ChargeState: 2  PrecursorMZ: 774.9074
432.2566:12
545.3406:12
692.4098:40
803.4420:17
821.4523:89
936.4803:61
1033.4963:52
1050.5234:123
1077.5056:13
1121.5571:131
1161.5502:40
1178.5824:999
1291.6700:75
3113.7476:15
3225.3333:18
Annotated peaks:
- y4, 432.2566
- y5 +I, 545.3406
- y6 +F, 692.4098
- y7 +E, 821.4523
- y8 +D, 936.4803
- y9 +N, 1050.5234
- y10 +A, 1121.5571
- y11 +G, 1178.5824
- y12 +I, 1291.6700
- y7-H2O, 803.4420
- y9-NH3, 1033.4963
- y11-NH3, 1161.5502
Leading candidate: GSLIGANDEFISIGR
Conf.: 0.99
Modified residues: none
Calculated mass: 1547.7944 Da
Precursor error: +3.8 ppm
Protein match: M18 family aminopeptidase (CD630_03290, Q18D72)
Protein positions: 222-236
Protein's organism: Clostridioides difficile
Residues the ladder does not order: G1-L3, S12-R15

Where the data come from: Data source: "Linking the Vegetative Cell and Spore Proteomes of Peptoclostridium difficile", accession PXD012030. Source species: Clostridioides difficile 630. The sample: strain: 630; method: 15N metabolic labelling; ZIC-HILIC fractionation; nanoLC FT-ICR MS/MS. Digested with trypsin.